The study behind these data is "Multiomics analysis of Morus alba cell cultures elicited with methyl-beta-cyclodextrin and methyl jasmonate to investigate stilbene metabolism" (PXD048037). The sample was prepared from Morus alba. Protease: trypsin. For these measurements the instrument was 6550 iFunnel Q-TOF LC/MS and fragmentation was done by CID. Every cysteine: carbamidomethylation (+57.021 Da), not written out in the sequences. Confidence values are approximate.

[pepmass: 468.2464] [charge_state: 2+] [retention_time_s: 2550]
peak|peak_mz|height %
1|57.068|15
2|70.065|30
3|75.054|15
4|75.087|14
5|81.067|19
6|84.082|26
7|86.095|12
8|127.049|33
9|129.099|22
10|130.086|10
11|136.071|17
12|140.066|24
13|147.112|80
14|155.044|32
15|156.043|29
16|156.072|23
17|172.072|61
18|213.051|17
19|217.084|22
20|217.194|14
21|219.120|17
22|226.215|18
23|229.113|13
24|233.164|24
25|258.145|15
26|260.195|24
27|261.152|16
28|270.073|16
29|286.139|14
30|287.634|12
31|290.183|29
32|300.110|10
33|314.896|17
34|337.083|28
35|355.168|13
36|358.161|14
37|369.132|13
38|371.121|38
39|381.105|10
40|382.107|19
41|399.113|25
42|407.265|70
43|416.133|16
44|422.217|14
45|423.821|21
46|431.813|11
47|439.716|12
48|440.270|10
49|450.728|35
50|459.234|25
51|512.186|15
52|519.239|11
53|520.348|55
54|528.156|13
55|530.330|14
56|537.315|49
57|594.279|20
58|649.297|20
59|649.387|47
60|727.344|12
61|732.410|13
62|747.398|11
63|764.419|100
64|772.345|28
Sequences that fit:
- GNDEIFIK [almost certain]
Modified residues: none | Formula: C42H66N10O14 | Source protein: Hyaluronan/mRNA-binding protein domain-containing protein (L484_024026, W9RPW5) | Stretches of unproven order: G1-N2
Marked peaks: 764.419 -> y6 | 147.112 -> y1 | 407.265 -> y3 | 172.072 -> b2 | 520.348 -> y4 | 649.387 -> y5 | 155.044 -> b2-NH3 | 772.345 -> b7-NH3 | 84.082 -> immonium K-NH3 | 399.113 -> b4-NH3 | 459.234 -> precursor-H2O^2+ | 260.195 -> y2 | 416.133 -> b4 | 270.073 -> b3-NH3 | 358.161 -> int. DEI | 86.095 -> immonium L/I | 747.398 -> y6-NH3 | 130.086 -> y1-NH3